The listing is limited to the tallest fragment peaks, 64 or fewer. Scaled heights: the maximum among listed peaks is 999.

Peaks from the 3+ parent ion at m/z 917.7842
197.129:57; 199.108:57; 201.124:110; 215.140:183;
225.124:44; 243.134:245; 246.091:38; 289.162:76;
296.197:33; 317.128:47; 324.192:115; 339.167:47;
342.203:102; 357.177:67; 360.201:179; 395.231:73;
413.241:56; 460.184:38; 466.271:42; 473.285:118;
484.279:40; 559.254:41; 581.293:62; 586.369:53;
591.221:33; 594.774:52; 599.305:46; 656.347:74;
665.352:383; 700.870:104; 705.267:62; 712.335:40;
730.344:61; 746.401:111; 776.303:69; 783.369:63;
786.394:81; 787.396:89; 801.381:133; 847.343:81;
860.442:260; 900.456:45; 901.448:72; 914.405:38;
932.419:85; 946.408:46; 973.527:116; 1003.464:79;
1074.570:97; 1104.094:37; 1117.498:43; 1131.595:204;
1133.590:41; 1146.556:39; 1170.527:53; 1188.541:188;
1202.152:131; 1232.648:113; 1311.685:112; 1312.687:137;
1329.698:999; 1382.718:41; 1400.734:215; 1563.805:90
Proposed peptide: ELVAADMAMANAYAPTGTLNC[+57.0215]LLANR (99%)
Modifications: carbamidomethylation on C21
Elemental formula: C116H191N33O38S3
Calculated mass: 2750.3190 Da
Error: +4.3 ppm
Organism: Photorhabdus laumondii
Neutral mass: 2750.331 Da
Residues whose order the peaks leave open: E1-L2, N25-R26
Peak identities:
| m/z | ion |
|---|---|
| 1329.698 | y12 |
| 665.352 | y12^2 |
| 860.442 | y7 |
| 243.134 | b2 |
| 1400.734 | y13 |
| 1131.595 | y10 |
| 1188.541 | b12 |
| 215.140 | a2 |
| 360.201 | y3 |
| 1312.687 | y12-NH3 |
| 801.381 | b8 |
| 473.285 | y4 |
| 973.527 | y8 |
| 324.192 | b3-H2O |
| 1232.648 | y11 |
| 746.401 | y6 |
| 700.870 | y13^2 |
| 342.203 | b3 |
| 1074.570 | y9 |
| 1563.805 | y14 |
| 932.419 | b9 |
| 1003.464 | b10 |
| 289.162 | y2 |
| 656.347 | y12-H2O^2 |
| 395.231 | b4-H2O |
| 901.448 | y17-H2O^2 |
| 357.177 | int(VAAD) |
| 783.369 | b8-H2O |
| 581.293 | b6-H2O |
| 730.344 | b7 |
| 199.108 | int(PT) |
| 413.241 | b4 |
| 1170.527 | b12-H2O |
| 586.369 | y5 |
| 317.128 | int(MAN) |
| 599.305 | b6 |
| 225.124 | b2-H2O |
| 1117.498 | b11 |
| 466.271 | b5-H2O |
| 1382.718 | y13-H2O |
| 484.279 | b5 |
| 712.335 | b7-H2O |
| 914.405 | b9-H2O |

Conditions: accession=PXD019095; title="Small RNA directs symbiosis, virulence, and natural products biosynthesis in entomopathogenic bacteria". Species of origin: Photorhabdus laumondii. Cleaved with trypsin. Spectra were acquired on Q Exactive.